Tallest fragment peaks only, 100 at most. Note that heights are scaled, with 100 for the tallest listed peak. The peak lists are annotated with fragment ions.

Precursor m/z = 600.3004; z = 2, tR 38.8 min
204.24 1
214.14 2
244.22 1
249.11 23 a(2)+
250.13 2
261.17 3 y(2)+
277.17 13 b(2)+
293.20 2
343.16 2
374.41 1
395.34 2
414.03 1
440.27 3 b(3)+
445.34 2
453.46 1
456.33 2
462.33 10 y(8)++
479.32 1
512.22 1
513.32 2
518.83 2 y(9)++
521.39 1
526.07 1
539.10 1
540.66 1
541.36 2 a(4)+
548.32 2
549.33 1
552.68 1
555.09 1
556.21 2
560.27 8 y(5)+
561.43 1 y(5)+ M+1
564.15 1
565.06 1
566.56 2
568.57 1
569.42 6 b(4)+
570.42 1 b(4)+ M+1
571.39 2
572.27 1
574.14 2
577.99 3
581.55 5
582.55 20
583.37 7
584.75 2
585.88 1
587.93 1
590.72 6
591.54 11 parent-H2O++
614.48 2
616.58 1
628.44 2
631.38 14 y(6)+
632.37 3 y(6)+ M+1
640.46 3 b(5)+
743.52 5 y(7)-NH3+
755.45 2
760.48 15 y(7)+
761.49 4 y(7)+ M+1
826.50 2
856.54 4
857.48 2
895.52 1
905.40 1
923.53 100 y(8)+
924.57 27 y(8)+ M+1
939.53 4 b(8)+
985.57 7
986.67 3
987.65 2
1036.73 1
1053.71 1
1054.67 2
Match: YIYEADAINK
Assignment confidence: high
Modifications: none
Chemical formula: C55H82N12O18
Theoretical neutral mass: 1198.5870 Da
Intensity explained: 68%
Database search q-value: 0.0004
Protein match: Polyribonucleotide nucleotidyltransferase (pnp, A0A1M6CEG3)
Taxon: Butyrivibrio fibrisolvens

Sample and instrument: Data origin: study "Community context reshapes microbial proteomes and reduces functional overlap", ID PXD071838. Seven gut bacterial species were grown in YCFA medium with wheat straw fiber or fructose as single cultures, pairwise cultures and four-member consortia to test how community partners reshape each species' proteome. Cell pellets and culture supernatants were profiled by GeLC-MS/MS or fractionated shotgun proteomics. Digestion was done with trypsin. Fragmentation: CID. Fragments were measured at unit resolution, so match them within 0.5 m/z.